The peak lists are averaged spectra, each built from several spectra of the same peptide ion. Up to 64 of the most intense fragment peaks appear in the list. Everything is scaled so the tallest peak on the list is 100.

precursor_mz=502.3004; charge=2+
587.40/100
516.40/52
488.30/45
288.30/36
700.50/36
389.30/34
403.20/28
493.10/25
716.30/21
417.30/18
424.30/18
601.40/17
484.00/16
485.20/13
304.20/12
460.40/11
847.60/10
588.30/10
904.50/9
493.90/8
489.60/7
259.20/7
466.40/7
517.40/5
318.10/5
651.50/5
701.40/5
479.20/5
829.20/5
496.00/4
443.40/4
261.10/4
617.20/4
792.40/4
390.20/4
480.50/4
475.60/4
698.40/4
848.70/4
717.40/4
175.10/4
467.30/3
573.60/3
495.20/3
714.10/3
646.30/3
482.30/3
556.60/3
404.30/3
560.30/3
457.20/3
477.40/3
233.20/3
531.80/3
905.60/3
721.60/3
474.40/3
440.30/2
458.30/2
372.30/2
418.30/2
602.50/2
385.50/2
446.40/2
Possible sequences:
1. VGFLALDLR (prob. 0.99)
Elemental formula: C47H78N12O12; Monoisotopic mass: 1002.5862 Da; From protein: Protein phosphatase methylesterase 1 (ppe1, Q9P7D2); Position in protein: 100-108; Order not fixed by the main ion series: none
Assignments: [(175.10, "y1"), (288.30, "y2"), (304.20, "b3"), (389.30, "a4"), (403.20, "y3"), (404.30, "y3 M+1"), (417.30, "b4"), (418.30, "b4 M+1"), (424.30, "y7++"), (460.40, "a5"), (488.30, "b5"), (493.10, "p-H2O++"), (516.40, "y4"), (517.40, "y4 M+1"), (587.40, "y5"), (588.30, "y5 M+1"), (601.40, "b6"), (602.50, "b6 M+1"), (698.40, "b7-H2O"), (700.50, "y6"), (701.40, "y6 M+1"), (716.30, "b7"), (717.40, "b7 M+1"), (847.60, "y7"), (848.70, "y7 M+1"), (904.50, "y8"), (905.60, "y8 M+1")]

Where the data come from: The sample originates from Schizosaccharomyces pombe. Fragmentation = CID. Expect fragment mass errors of up to 0.5 m/z.